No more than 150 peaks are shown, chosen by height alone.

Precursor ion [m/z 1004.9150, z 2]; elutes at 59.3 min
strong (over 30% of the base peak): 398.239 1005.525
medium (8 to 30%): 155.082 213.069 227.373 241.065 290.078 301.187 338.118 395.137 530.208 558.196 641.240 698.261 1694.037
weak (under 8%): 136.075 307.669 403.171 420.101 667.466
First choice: C[Pyro-carbamidomethyl]PPGYTGAFC[Carbamidomethyl]EDLC[Carbamidomethyl]PPGK
Match confidence: 0.40
Not ruled out: other (0.60)
Neutral mass: 2007.815 Da
Ion assignments:
m/z 398.239: y4
m/z 395.137: b4
m/z 241.065: b2
m/z 530.208: a5
m/z 338.118: b3
m/z 641.240: b6-H2O
m/z 558.196: b5
m/z 301.187: y3
m/z 698.261: b7-H2O
m/z 213.069: a2
m/z 155.082: internal PG
m/z 290.078: internal C[Carbamidomethyl]E
m/z 136.075: immonium Y

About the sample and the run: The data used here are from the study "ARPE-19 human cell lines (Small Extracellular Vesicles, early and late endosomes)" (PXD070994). Organism of origin: Homo sapiens. Sample conditions: strain: ARPE-19; material: small extracellular vesicles. The protein sample was treated with trypsin for digestion. The spectra were recorded on Q Exactive HF.